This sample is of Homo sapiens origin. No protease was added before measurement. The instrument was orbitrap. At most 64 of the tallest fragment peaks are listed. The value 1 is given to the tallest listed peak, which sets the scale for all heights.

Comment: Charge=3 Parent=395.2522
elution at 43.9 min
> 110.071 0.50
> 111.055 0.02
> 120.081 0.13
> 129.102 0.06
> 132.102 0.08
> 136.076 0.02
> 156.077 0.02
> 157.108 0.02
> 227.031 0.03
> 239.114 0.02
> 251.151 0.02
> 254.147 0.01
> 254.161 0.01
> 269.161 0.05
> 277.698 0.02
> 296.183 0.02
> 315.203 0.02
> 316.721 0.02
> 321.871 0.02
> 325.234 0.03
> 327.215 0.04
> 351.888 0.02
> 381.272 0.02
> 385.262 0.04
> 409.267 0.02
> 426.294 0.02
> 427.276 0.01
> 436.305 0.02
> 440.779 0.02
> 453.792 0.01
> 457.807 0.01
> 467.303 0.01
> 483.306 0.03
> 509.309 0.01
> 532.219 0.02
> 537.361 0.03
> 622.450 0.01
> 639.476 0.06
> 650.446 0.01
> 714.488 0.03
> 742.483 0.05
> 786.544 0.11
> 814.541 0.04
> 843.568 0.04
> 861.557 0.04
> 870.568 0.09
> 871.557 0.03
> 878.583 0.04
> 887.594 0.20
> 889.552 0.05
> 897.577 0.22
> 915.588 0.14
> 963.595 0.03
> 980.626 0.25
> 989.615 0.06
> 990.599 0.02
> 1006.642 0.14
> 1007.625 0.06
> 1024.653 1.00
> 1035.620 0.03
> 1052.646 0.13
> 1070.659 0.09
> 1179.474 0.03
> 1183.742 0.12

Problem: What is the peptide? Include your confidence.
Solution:
- RRLKLFTHL (confidence 99%)

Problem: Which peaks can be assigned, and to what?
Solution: 1024.65 (a8), 110.07 (imm. H), 897.58 (b7-H2O), 887.59 (a7), 915.59 (b7), 1052.65 (b8), 120.08 (imm. F), 1183.74 (prec), 786.54 (a6), 132.10 (y1), 269.16 (y2), 814.54 (b6), 537.36 (b4-NH3), 1035.62 (b8-NH3), 325.23 (b5-H2O 2+), 157.11 (b2 2+), 277.70 (b4 2+), 426.29 (b3), 409.27 (b3-NH3), 251.15 (y2-H2O), 296.18 (b2-NH3), 650.45 (b5-NH3)

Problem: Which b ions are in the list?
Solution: b2, b3, b4, b6, b7 and b8.

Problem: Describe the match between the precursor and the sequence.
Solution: Theoretical m/z 395.2523; mass error -0.1 ppm.